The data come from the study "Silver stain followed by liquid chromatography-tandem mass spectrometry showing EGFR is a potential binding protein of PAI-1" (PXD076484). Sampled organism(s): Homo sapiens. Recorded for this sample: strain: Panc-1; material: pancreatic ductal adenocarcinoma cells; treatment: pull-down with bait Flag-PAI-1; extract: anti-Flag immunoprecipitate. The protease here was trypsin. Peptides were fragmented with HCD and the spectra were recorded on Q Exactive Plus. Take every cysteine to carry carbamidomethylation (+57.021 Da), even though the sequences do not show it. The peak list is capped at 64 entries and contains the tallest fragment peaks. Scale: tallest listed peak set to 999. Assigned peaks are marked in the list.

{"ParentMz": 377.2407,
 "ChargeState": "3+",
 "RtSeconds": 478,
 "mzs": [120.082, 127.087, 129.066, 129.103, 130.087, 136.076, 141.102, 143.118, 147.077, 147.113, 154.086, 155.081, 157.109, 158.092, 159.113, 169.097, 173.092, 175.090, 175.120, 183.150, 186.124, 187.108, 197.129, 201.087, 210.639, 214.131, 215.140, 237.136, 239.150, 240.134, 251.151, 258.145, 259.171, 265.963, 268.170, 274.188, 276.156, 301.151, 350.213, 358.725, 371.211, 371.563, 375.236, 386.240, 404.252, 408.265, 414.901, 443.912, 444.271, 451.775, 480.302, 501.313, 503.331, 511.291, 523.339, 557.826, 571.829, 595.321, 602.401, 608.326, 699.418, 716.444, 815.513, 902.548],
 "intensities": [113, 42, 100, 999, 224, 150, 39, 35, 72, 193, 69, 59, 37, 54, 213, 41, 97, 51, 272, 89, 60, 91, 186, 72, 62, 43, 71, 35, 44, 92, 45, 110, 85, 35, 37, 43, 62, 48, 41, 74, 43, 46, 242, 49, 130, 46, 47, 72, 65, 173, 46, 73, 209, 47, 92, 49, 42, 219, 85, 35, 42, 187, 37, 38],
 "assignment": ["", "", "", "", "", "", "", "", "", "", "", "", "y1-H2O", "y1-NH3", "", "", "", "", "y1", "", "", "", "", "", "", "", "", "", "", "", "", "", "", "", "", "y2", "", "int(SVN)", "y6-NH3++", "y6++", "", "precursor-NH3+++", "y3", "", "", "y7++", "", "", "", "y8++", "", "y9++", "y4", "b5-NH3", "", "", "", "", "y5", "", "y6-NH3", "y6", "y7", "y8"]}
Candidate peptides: {"KVSVNVKTVR": "99%"}
Modifications: none
Calculated monoisotopic mass: 1128.6979 Da
Error: +2.1 ppm
Bond coverage: 9 of 9
From protein: Caveolae-associated protein 1 (CAVIN1, Q6NZI2)
Position in protein: 116-125
Taxon: Homo sapiens
Order not fixed by the main ion series: none